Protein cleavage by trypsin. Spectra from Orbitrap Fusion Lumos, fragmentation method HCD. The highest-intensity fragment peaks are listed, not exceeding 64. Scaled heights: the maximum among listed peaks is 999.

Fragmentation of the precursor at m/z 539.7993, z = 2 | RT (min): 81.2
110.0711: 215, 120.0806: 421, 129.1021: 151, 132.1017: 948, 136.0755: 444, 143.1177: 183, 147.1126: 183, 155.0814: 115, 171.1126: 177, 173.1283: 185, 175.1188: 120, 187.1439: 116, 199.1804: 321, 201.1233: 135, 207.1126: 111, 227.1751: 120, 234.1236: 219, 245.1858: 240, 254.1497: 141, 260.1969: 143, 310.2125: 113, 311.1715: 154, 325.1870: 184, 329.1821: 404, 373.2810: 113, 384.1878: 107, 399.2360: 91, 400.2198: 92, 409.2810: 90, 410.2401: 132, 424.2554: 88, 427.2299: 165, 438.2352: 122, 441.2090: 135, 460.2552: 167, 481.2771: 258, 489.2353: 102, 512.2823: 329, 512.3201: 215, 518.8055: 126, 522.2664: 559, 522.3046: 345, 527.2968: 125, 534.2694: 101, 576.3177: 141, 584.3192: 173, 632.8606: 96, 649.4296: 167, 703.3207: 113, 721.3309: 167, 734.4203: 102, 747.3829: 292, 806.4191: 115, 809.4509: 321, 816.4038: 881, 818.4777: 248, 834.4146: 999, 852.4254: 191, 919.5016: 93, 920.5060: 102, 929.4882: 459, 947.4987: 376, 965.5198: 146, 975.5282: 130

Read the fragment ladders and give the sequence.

Precursor at m/z 539.7993 and 2+, hence neutral mass 1077.584 Da.

y series | from C-terminus | start H2O + H+ (19.018):
y1 132.1017: +113.0839 = L/I
y2 245.1858: +113.0841 = L/I
y(n) 852.4254: +607.2396 = a stretch of undetermined residues
From the end of the y ladder to the whole peptide (MH+): 226.17 = perhaps L/I + L/I

b ladder, starting at 1.007 for a proton, read from the N-terminus:
b2 227.1751: +226.1678 = perhaps L/I + L/I
b4 527.2968: +300.1217 = a gap, perhaps H + Y, or N + W
b5 584.3192: +57.0224 = G
b6 747.3829: +163.0637 = Y
b7 834.4146: +87.0317 = S
b8 947.4987: +113.0841 = L/I
Going from the last b ion to the whole peptide (MH+ minus water): 113.08 = L/I

From these steps alone: {226.1678}{300.1217}GYSLL. I and L are not distinguished.

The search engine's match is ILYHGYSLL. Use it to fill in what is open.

226.1678 Da is IL, whose residues add up to 226.168.
300.1217 Da is YH, whose residues add up to 300.122.
The whole peptide comes to 1077.586 Da, against 1077.584 measured.

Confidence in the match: 0.99
Ion assignments:
| m/z | ion |
|---|---|
| 834.4146 | b7+ |
| 132.1017 | y1+ |
| 816.4038 | b7-H2O+ |
| 929.4882 | b8-H2O+ |
| 136.0755 | Imm-Y |
| 947.4987 | b8+ |
| 199.1804 | a2+ |
| 747.3829 | b6+ |
| 245.1858 | y2+ |
| 110.0711 | Imm-H |
| 852.4254 | y7+ |
| 173.1283 | SL-CO internal |
| 584.3192 | b5+ |
| 201.1233 | SL internal |
| 527.2968 | b4+ |
| 227.1751 | b2+ |
| 806.4191 | a7+ |
| 920.5060 | a8+ isotope |
| 919.5016 | a8+ |